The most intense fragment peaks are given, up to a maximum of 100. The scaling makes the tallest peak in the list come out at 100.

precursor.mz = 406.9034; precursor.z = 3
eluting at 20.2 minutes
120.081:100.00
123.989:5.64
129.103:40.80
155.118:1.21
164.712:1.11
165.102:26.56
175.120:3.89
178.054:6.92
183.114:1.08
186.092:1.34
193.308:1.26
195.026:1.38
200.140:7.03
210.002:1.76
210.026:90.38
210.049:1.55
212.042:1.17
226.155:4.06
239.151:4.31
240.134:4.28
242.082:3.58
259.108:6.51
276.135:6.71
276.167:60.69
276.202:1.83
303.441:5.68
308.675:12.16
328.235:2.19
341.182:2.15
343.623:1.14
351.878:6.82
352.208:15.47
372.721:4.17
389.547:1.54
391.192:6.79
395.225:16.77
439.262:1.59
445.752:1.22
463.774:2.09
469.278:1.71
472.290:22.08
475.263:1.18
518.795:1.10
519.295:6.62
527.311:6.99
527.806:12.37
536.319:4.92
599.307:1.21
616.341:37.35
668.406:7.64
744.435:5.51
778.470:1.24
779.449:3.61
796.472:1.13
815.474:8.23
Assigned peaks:
ion	m/z
imm(F)	120.081
y2	276.167
y5	616.341
y8 2+	472.290
y9-NH3 2+	527.806
y5 2+	308.675
y7	815.474
int. KA	200.140
y9-H2O 2+	527.311
y3	391.192
b2	276.135
y4	519.295
b2-NH3	259.108
y6	744.435
y9 2+	536.319
y6 2+	372.721
int. KP	226.155
y1	175.120
int. KAK	328.235
int. PKD	341.182
y8-NH3 2+	463.774
int. KPKD	469.278
y5-NH3	599.307
b4	475.263
Assignment: FQKAKPKDTR, confident
Mods: none; Calculated mass: 1217.6881 Da; Bond coverage: 9 of 9; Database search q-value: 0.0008; Residues whose order the peaks leave open: none

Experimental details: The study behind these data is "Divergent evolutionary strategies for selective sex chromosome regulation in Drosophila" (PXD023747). The material is from Drosophila virilis. FLAG pull-down; on-bead trypsin digestion, reduction, alkylation, desalting; Ultimate 3000 nanoLC, 15 cm ReproSil C18-AQ column, 50-min acetonitrile gradient; Q Exactive HF, data-dependent top-10 acquisition, label-free. Proteins were digested with trypsin. Instrument: Q Exactive HF, HCD.